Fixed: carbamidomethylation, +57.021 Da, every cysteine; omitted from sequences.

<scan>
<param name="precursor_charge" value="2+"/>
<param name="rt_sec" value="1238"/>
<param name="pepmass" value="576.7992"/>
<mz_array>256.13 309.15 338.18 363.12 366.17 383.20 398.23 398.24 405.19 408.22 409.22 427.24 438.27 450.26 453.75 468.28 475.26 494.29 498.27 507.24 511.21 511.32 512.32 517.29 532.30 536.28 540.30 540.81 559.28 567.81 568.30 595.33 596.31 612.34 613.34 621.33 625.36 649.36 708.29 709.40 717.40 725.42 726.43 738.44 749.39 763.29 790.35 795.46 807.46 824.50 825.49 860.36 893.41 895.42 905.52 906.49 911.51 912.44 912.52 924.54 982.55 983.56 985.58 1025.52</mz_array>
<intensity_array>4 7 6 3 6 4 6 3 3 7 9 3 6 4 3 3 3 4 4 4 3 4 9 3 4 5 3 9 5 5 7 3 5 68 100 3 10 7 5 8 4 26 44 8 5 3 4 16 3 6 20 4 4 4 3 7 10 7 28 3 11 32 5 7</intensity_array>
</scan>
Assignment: DNQGLDHLIK - fairly confident, 90%
Intensity explained: 11%
Measured neutral mass: 1151.584 Da
Residues the ladder does not order: D1-Q3, D6-L8, I9-K10
Fragment ions: y7++ = 398.24, y8-NH3++ = 453.75, b5-NH3+ = 511.21, precursor-NH3++ = 568.30, y5+ = 625.36, y6+ = 738.44, b7-NH3+ = 763.29, y7+ = 795.46, b8+ = 893.41, y8-H2O+ = 905.52, y8-NH3+ = 906.49
Looks chimeric with: APASVLPAATPR, 2+, precursor 575.83. Ions: y6+ = 612.34, y7+ = 725.42, y9+ = 911.51, y10+ = 982.55

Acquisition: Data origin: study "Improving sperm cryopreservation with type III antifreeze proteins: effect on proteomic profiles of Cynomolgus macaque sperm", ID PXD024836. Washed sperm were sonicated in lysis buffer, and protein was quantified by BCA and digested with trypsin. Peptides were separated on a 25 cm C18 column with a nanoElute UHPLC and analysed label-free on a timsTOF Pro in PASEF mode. Sample details: organism: Macaca fascicularis; material: sperm. The proteins had been digested by trypsin. The instrument was timsTOF Pro.